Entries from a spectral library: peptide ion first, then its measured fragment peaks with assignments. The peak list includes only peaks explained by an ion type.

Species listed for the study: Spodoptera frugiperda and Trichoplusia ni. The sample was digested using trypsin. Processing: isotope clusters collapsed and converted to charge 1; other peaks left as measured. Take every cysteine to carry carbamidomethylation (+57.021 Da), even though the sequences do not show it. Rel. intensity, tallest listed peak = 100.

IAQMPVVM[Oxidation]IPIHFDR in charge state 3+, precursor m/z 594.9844
110.07 4 immonium H
120.08 3 immonium F
157.13 19 a2+
169.13 43 internal-PV-CO
171.15 2 internal-VV-CO
175.12 20 y1+
185.13 21 b2+
197.13 34 internal-PV
199.14 2 internal-VV
200.10 17 internal-AQ
229.10 2 internal-MP
232.11 7 internal-QM-CO
247.11 14 internal-VM[Oxidation]
260.11 3 internal-QM
285.19 2 a3+
290.15 3 y2+
296.20 17 internal-PVV
313.19 38 b3+
328.17 8 internal-MPV
331.14 2 internal-AQM
346.18 5 internal-VVM[Oxidation]
348.20 2 internal-PIH
360.19 4 internal-VM[Oxidation]I
400.16 1 internal-HFD
437.21 7 y3+
443.23 27 internal-PVVM[Oxidation]
556.32 6 internal-PVVM[Oxidation]I
557.24 3 y4-NH3+
574.27 17 y4+
610.30 4 internal-PIHFD
621.84 2 y10++
687.36 5 y5+
767.38 4 y6-NH3+
784.41 100 y6+
897.49 23 y7+
980.53 21 y8-CH4SO+
1044.53 16 y8+
1079.60 24 y9-CH4SO+
1143.60 22 y9+
1178.67 6 y10-CH4SO+
1242.66 3 y10+
1275.72 13 y11-CH4SO+
1339.72 19 y11+
Match confidence: 99%

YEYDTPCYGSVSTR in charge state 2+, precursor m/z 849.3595
133.04 2 immonium C(cam)
136.08 53 immonium Y
158.09 1 y1-NH3+
171.08 1 internal-ST-H2O
175.12 9 y1+
189.09 1 internal-ST
199.07 1 internal-DT-H2O
217.08 8 internal-DT
230.10 2 internal-PC-CO
251.10 3 internal-YD-CO
258.09 7 internal-PC
265.12 46 a2+
275.10 4 b2-H2O+
276.17 2 y2+
279.10 11 internal-YD
293.11 43 b2+
346.17 1 y3-NH3+
362.13 8 internal-YDT-H2O
363.20 7 y3+
380.15 9 internal-YDT
390.13 3 internal-EYD-H2O
408.14 2 internal-EYD
421.15 2 internal-PCY
456.18 3 b3+
462.27 3 y4+
478.18 2 internal-PCYG
509.19 2 internal-EYDT
549.30 3 y5+
571.20 2 b4+
606.32 15 y6+
769.38 14 y7+
929.41 11 y8+
1008.46 2 y9-H2O+
1009.45 4 y9-NH3+
1026.47 100 y9+
1109.51 5 y10-H2O+
1127.51 21 y10+
1224.53 4 y11-H2O+
1242.54 13 y11+
1387.59 2 y12-H2O+
1405.61 12 y12+
Match confidence: 99%

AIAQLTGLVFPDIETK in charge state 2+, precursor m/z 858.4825
120.08 36 immonium F
129.10 12 y1-H2O+
130.09 6 y1-NH3+
147.11 10 y1+
157.13 48 a2+
171.11 5 internal-GL
185.13 58 b2+
187.14 6 internal-LT-CO
197.13 7 internal-LT-H2O
200.10 46 internal-AQ
213.09 15 internal-PD
214.15 8 internal-QL-CO
215.14 7 internal-LT
242.15 13 internal-QL
248.16 21 y2+
256.17 19 b3+
270.18 7 internal-GLV
272.16 14 internal-LTG
313.19 26 internal-IAQ
325.19 7 internal-QLT-H2O
326.17 20 internal-PDI
343.19 8 internal-QLT
359.19 17 y3-H2O+
360.15 8 internal-FPD
371.23 7 internal-TGLV
377.20 12 y3+
384.23 22 b4+
455.21 25 internal-PDIE
490.29 27 y4+
556.26 9 internal-PDIET
684.35 9 y6-H2O+
702.37 100 y6+
831.43 6 y7-H2O+
849.43 54 y7+
948.50 25 y8+
1061.58 8 y9+
1118.61 27 y10+
1219.66 33 y11+
1332.74 10 y12+
Match confidence: 99%

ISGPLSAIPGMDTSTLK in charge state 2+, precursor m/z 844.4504
127.09 4 internal-GP-CO
129.10 7 y1-H2O+
130.09 4 y1-NH3+
147.11 7 y1+
155.08 10 internal-GP
157.13 6 internal-AI-CO
173.13 3 a2+
183.15 11 internal-PL-CO
185.13 4 internal-AI
201.12 4 b2+
211.14 6 internal-PL
224.10 3 internal-SGP-H2O
240.13 4 b3-H2O+
242.11 10 internal-SGP
258.14 3 b3+
268.17 5 internal-GPL
280.17 4 internal-PLS-H2O
298.18 5 internal-PLS
327.20 12 a4+
337.19 8 b4-H2O+
355.20 11 b4+
369.21 7 internal-PLSA
401.15 11 internal-PGMD
448.28 6 y4+
502.20 4 internal-PGMDT
549.32 12 y5+
598.36 3 a7+
608.34 7 b7-H2O+
626.35 7 b7+
664.35 4 y6+
852.41 5 y8+
931.45 8 y9-H2O+
949.47 100 y9+
1062.55 16 y10+
1133.58 10 y11+
1220.62 14 y12+
Match confidence: 99%